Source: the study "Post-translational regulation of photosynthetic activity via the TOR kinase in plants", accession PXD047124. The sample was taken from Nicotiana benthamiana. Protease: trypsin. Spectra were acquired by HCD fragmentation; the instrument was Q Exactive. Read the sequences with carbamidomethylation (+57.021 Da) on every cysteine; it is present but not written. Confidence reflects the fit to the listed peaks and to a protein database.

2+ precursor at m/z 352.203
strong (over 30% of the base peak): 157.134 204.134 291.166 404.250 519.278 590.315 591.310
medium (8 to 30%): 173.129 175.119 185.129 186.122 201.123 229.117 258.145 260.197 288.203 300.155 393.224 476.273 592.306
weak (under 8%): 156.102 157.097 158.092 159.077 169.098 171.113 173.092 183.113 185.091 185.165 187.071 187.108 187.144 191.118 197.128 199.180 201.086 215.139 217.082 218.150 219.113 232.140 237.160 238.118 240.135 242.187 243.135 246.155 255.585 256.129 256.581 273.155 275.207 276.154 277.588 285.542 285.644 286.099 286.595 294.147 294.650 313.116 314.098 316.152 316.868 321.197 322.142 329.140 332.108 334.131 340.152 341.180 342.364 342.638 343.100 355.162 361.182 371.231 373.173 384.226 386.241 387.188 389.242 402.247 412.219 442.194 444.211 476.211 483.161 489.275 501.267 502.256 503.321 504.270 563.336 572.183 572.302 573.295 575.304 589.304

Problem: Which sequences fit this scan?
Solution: LADLSGK 95%

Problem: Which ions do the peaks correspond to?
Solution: 157.13: a2 | 159.08: internal AD-CO | 173.13: internal LS-CO | 183.11: internal LS-H2O | 185.13: b2 | 186.12: y2-H2O | 187.07: internal AD | 187.11: y2-NH3 | 201.12: internal LS | 204.13: y2 | 229.12: internal DL | 240.14: internal LSG-H2O | 258.15: internal LSG | 273.16: y3-H2O | 291.17: y3 | 300.16: b3 | 316.15: internal DLS | 373.17: internal DLSG | 386.24: y4-H2O | 387.19: internal ADLS | 404.25: y4 | 501.27: y5-H2O | 502.26: y5-NH3 | 519.28: y5 | 572.30: y6-H2O | 590.32: y6

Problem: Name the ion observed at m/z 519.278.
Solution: The peak at m/z 519.278 comes from y5, that is, the last 5 residues (DLSGK), charge 1+.

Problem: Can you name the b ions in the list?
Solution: b2 and b3.